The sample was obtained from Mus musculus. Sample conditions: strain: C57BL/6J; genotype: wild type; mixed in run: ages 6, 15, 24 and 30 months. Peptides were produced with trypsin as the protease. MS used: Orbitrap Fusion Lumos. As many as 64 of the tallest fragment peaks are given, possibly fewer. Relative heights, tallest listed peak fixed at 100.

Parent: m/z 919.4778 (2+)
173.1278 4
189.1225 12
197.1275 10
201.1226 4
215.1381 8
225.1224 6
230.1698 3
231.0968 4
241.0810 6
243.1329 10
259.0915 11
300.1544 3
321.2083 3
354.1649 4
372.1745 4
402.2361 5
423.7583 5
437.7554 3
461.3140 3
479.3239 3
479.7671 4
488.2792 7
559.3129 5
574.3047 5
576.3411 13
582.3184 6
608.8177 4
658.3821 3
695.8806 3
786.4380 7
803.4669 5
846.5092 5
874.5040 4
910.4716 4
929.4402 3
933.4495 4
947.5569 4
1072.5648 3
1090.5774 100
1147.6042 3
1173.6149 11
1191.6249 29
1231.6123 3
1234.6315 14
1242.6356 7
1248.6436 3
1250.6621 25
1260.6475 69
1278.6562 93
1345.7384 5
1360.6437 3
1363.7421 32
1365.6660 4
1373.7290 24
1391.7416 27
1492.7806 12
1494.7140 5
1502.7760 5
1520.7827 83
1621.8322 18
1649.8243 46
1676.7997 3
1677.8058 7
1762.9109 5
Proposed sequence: [TMTpro]-RDVQATDTSIEELG
Match probability: 0.99
PTMs: a TMTpro tag on the N-terminus
Formula: C70[13C]7H129N19[15N]2O30
Intensity explained: 84%
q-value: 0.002
Protein: Stomatin-like protein 2, mitochondrial (Stoml2, Q99JB2)
Position in protein: 335-348
Species: Mus musculus
Residues the ladder does not order: V3-Q4, T6-D7
Ion assignments:
* 189.1225 = y2
* 461.3140 = b1
* 576.3411 = b2
* 803.4669 = b4
* 874.5040 = b5
* 1090.5774 = b7
* 1191.6249 = b8
* 1278.6562 = b9
* 1391.7416 = b10
* 1520.7827 = b11
* 1649.8243 = b12
* 1762.9109 = b13
* 300.1544 = y3-H2O
* 559.3129 = b2-NH3
* 658.3821 = b3-NH3
* 786.4380 = b4-NH3
* 1072.5648 = b7-H2O
* 1173.6149 = b8-H2O
* 1260.6475 = b9-H2O
* 1373.7290 = b10-H2O
* 1502.7760 = b11-H2O
* 846.5092 = a5
* 1250.6621 = a9
* 1363.7421 = a10
* 1492.7806 = a11
* 1621.8322 = a12
* 910.4716 = p-H2O++
* 173.1278 = int SI-CO
* 201.1226 = int SI
* 215.1381 = int IE-CO
* 225.1224 = int IE-H2O
* 231.0968 = int EE-CO
* 241.0810 = int EE-H2O
* 243.1329 = int IE
* 259.0915 = int EE
* 354.1649 = int IEE-H2O
* 372.1745 = int IEE